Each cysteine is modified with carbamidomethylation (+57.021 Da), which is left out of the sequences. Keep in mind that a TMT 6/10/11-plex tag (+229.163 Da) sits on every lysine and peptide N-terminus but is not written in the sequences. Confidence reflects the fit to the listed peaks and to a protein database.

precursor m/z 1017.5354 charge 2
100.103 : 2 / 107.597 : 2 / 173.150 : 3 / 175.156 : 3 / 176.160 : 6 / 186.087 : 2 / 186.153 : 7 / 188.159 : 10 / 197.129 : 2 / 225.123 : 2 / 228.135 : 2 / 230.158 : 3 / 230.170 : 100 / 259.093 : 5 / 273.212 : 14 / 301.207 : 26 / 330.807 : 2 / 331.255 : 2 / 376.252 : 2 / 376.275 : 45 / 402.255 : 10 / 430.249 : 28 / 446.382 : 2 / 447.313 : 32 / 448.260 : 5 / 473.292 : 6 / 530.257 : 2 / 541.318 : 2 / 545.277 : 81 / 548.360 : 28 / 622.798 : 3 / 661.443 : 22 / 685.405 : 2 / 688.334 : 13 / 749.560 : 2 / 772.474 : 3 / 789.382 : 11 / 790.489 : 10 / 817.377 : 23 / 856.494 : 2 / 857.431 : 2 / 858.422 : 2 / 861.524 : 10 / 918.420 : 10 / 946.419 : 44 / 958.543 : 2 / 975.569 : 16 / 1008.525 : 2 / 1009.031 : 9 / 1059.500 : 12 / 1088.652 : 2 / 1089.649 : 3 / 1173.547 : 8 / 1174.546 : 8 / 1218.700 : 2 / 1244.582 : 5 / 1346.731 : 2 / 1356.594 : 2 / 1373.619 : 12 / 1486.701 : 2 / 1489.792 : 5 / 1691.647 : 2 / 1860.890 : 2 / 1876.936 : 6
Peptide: AEDE(me)EEINAELTAK
Confidence: probable
Alternative assignments: none
Explained intensity: 87%
Cleavages seen: 13 of 13
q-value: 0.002
Observed mass: 2033.056 Da
Stretches of unproven order: none
Fragment assignments:
int. NA	186.09
int. IN	228.14
intact tag	230.17
int. DE(me)	259.09
a1	273.21
b1	301.21
y1	376.28
a2	402.26
b2	430.25
y2	447.31
b3	545.28
y3	548.36
y4	661.44
b4	688.33
y5-18	772.47
a5	789.38
y5	790.49
b5	817.38
y13-18^2	858.42
y6	861.52
a6	918.42
b6	946.42
y7-17	958.54
y7	975.57
precursor-18^2	1008.53
precursor-17^2	1009.03
b7	1059.50
y8	1088.65
b8	1173.55
b8 M+1	1174.55
b9	1244.58
y10	1346.73
b10-17	1356.59
b10	1373.62
b11	1486.70
y11	1489.79

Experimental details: The biological material was derived from Mus musculus. Conditions of this sample: strain: C57BL/6 background; material: tibialis anterior muscle; health: mixed: healthy and Duchenne muscular dystrophy models; time: 16 weeks of age; multiplexed genotypes: wild type, mdx, mdx52 (3 mice each); fraction: IEF fraction 10. Protein digestion was performed with trypsin. The peptide ions were fragmented by HCD; the mass spectrometer was Q Exactive.